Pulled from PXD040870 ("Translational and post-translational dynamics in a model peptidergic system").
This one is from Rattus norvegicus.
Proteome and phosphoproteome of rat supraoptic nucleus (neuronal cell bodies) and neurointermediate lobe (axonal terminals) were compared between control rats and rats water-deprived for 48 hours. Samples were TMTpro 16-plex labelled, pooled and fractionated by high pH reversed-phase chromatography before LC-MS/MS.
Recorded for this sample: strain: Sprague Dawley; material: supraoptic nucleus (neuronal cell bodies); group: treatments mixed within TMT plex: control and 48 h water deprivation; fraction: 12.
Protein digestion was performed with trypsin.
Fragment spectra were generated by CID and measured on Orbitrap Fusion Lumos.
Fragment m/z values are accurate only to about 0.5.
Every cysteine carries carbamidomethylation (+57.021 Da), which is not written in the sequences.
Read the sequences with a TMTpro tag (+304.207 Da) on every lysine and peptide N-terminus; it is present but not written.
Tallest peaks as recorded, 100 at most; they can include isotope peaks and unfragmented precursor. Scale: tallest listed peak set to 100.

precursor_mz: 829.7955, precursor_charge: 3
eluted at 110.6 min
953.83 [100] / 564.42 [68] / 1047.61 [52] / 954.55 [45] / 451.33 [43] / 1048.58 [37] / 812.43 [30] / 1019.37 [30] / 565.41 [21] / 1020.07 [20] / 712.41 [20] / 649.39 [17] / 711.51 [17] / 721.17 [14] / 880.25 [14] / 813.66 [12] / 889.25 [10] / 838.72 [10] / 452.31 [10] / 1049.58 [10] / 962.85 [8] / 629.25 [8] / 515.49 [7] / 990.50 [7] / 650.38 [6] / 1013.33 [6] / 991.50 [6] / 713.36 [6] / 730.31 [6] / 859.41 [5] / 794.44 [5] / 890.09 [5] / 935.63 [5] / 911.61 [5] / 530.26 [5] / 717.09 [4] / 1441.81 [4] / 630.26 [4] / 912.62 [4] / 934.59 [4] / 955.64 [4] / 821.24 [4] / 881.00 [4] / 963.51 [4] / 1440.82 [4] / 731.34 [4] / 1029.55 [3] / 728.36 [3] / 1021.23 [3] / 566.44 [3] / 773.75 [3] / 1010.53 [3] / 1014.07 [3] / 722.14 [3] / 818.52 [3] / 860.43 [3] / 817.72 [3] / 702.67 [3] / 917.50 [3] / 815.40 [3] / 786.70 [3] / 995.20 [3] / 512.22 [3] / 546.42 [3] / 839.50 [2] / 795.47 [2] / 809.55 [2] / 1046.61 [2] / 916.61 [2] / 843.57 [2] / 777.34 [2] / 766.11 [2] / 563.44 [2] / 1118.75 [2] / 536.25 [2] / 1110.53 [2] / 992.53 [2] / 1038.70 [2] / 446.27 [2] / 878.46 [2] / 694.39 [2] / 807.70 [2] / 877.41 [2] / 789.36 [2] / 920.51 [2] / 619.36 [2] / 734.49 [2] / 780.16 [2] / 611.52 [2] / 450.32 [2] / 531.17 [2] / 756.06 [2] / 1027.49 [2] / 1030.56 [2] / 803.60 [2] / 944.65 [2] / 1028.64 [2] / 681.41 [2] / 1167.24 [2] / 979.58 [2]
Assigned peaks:
451.33	y1+ +K
564.42	y2+ +L
711.51	y3+ +F
812.43	y4+ +T
911.61	y5+ +V
1440.82	y10+
721.17	y10++
536.25	b2+ +AC
649.39	b3+ +I
934.59	b6+ +PST
1047.61	b7+ +I
838.72	b13++
889.25	b14++ +T
962.85	b15++ +F
1019.37	b16++ +L
546.42	y2-H2O+
1029.55	b7-H2O+
880.25	b14-H2O++
953.83	b15-H2O++
452.31	y1+ isotope
565.41	y2+ isotope
650.38	b3+ isotope
1030.56	b7-H2O+ isotope
1048.58	b7+ isotope
1441.81	y10+ isotope
Match: ACIPSTIPTDSEVTFLK
Certainty: 99%
Modified residues: only the fixed ones | Molecular formula: C99[13C]14H185N21[15N]4O34S | Backbone bonds with an ion: 9 of 16 | Protein match: SET binding factor 2 (Sbf2, A0A8I6A009) | Location: 1414-1430 | Protein's organism: Rattus norvegicus | Observed mass: 2486.365 Da